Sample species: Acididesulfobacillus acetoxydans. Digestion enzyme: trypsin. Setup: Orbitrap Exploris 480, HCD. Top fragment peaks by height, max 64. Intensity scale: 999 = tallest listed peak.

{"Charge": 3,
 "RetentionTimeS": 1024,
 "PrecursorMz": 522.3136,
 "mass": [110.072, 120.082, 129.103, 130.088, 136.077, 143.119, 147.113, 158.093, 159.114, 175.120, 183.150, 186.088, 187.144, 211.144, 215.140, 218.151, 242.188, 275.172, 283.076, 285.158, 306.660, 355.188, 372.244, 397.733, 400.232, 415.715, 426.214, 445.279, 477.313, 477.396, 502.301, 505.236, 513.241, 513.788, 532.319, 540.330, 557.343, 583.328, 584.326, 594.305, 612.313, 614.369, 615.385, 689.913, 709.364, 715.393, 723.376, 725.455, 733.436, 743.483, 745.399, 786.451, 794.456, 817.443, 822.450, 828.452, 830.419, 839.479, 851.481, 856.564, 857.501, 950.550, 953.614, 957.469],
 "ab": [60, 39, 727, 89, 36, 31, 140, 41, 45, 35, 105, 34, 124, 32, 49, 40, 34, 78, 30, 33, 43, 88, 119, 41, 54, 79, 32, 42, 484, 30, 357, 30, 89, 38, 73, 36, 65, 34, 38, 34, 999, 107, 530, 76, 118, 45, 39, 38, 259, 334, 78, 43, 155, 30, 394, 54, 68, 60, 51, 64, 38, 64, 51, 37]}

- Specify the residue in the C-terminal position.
  That is lysine (K).

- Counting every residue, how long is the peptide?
  16 residues long.

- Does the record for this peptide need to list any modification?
  None to report.

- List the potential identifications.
  VSGRPDPLKLGGIGAK 0.99

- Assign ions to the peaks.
  129.10: y1-H2O
130.09: y1-NH3
147.11: y1
159.11: a2
183.15: int(PL-CO)
211.14: int(PL)
218.15: y2
242.19: int(LK)
275.17: y3
285.16: int(GGIG)
306.66: b6 2+
355.19: b7 2+
372.24: y8 2+
400.23: b4
426.21: int(GRPD)
445.28: y5
477.31: y10 2+
502.30: y6
532.32: b10 2+
594.31: b6-H2O
612.31: b6
615.39: y7
689.91: y14 2+
709.36: b7
733.44: y15 2+
743.48: y8
794.46: a8
822.45: b8
856.56: y9
950.55: b9
953.61: y10

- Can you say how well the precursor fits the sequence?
  +5.9 ppm, based on a calculated m/z of 522.3105.

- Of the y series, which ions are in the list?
  y1, y2, y3, y5, y6, y7, y8, y9, y10, y14 and y15.